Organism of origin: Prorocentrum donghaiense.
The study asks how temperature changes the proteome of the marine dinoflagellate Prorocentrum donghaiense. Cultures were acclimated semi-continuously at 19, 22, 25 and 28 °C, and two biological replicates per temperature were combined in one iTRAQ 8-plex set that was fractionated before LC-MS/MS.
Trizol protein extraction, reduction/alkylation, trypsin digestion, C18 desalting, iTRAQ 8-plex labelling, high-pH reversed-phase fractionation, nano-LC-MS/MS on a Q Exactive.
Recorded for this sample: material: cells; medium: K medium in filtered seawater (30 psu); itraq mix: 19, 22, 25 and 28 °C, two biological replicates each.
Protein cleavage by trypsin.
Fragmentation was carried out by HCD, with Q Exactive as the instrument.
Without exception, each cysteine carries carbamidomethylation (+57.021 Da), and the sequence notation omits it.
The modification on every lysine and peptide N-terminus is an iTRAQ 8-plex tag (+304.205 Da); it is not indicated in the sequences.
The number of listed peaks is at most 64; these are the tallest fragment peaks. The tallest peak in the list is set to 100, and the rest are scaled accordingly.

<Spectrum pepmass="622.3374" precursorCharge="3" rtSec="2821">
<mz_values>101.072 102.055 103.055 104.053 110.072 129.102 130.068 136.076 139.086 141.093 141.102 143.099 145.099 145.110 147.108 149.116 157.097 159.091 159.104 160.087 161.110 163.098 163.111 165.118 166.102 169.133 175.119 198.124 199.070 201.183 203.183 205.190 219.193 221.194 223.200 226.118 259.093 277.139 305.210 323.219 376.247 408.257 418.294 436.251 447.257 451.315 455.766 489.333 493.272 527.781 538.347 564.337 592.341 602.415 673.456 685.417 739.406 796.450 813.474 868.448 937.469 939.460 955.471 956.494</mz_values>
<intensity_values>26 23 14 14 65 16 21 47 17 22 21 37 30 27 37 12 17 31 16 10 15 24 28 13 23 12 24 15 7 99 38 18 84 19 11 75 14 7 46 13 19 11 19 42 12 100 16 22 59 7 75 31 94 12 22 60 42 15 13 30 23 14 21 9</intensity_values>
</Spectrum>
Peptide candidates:
1. MGVFESPQFSK: very high, 99%
Intensity explained: 39% | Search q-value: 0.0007 | Neutral mass: 1863.990 Da
Peak assignments:
101.072	imm Q
102.055	imm E
104.053	imm M
305.210	whole tag
408.257	a1
436.251	b1
447.257	y5-NH3^2
451.315	y1
455.766	y5^2
493.272	b2
538.347	y2
592.341	b3
685.417	y3
739.406	b4
796.450	y4-NH3
813.474	y4
868.448	b5
937.469	b6-H2O
955.471	b6